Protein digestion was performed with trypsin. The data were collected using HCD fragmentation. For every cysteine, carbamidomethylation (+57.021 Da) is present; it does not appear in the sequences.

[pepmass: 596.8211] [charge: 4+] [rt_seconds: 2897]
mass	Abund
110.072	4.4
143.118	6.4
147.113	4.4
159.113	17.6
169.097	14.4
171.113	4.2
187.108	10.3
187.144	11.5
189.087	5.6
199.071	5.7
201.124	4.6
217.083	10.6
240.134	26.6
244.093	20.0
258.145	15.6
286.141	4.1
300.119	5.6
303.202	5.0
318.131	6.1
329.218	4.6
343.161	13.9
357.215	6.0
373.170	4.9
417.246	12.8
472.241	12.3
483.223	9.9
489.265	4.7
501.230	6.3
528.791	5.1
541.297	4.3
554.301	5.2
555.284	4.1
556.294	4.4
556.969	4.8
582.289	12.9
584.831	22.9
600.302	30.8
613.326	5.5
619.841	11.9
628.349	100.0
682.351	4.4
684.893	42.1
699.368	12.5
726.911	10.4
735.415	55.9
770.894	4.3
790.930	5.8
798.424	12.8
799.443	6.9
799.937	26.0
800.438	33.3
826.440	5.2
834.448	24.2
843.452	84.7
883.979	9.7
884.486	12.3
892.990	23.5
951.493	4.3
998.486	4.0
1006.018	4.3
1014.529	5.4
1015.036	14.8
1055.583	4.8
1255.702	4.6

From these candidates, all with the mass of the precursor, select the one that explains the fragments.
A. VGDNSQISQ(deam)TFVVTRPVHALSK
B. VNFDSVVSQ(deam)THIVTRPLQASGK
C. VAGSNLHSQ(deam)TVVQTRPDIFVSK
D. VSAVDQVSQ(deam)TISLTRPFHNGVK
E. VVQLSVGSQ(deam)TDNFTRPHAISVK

D, which is VSAVDQVSQ(deam)TISLTRPFHNGVK. In terms of matched b and y ions, the counts are 1 for A, 1 for B, 2 for C, 21 for D and 1 for E.

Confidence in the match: very strong, 99%
Peak assignments: 110.072 -> immonium H, 143.118 -> int(AV-CO), 147.113 -> y1, 159.113 -> a2, 169.097 -> b2-H2O, 171.113 -> int(AV), 187.108 -> b2, 189.087 -> int(SQ(deam)-CO), 199.071 -> int(SQ(deam)-H2O), 201.124 -> int(IS), 217.083 -> int(SQ(deam)), 240.134 -> b3-H2O, 244.093 -> int(DQ), 258.145 -> b3, 286.141 -> int(AVD), 300.119 -> int(SQ(deam)T-H2O), 303.202 -> y3, 318.131 -> int(SQ(deam)T), 329.218 -> a4, 343.161 -> int(VDQ), 357.215 -> b4, 373.170 -> int(SAVD), 417.246 -> y4, 472.241 -> b5, 554.301 -> y5, 582.289 -> b6-H2O, 584.831 -> y10(2+), 600.302 -> b6, 619.841 -> y11-NH3(2+), 628.349 -> y11(2+), 684.893 -> y12(2+), 699.368 -> b7, 735.415 -> y13(2+), 790.930 -> y14-H2O(2+), 798.424 -> y7, 799.937 -> y14(2+), 800.438 -> y14(2+) iso1, 834.448 -> y15-H2O(2+), 843.452 -> y15(2+), 883.979 -> y16-H2O(2+), 884.486 -> y16-H2O(2+) iso1, 892.990 -> y16(2+), 998.486 -> b10-H2O, 1006.018 -> y18-NH3(2+), 1014.529 -> y18(2+), 1055.583 -> y9, 1255.702 -> y11